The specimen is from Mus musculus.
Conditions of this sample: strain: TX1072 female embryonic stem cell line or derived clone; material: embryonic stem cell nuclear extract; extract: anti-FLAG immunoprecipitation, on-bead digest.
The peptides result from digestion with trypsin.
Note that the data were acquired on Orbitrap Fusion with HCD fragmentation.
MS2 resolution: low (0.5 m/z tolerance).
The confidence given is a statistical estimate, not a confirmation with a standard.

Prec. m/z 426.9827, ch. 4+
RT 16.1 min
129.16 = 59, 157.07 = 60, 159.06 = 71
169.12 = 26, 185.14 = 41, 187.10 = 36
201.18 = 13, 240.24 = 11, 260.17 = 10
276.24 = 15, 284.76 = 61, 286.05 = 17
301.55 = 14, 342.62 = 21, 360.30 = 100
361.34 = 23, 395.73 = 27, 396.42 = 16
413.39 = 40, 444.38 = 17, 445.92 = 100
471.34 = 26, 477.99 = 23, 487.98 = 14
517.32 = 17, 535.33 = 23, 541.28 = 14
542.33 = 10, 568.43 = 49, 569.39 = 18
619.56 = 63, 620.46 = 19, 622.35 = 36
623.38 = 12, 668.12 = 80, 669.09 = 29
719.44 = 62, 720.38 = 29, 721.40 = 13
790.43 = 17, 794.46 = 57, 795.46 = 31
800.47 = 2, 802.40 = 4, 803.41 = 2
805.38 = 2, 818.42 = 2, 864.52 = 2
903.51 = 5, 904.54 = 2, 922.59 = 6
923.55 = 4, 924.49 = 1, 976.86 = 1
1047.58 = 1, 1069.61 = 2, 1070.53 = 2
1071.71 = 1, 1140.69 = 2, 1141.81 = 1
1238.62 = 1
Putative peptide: DASPPPAFKPEPPKAR [0.99]
Mods: none
Theoretical neutral mass: 1703.8995 Da
Error: +1.3 ppm
Explained intensity: 50%
Cleavages seen: 10 of 15
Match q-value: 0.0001
Protein: Tight junction protein 2 (Tjp2, Q9Z0U1)
Observed mass: 1703.902 Da
Stretches of unproven order: D1-A2, P10-E11, P13-R16
Identified fragments: 157.07 y1-18, 159.06 a2, 169.12 b2-18, 187.10 b2, 284.76 y5^2+, 413.39 y11^3+, 445.92 y12^3+, 471.34 y4, 477.99 y13^3+, 535.33 y9^2+, 568.43 y5, 619.56 y11^2+, 668.12 y12^2+, 794.46 y7, 922.59 y8, 1069.61 y9, 1140.69 y10, 1141.81 y10 iso1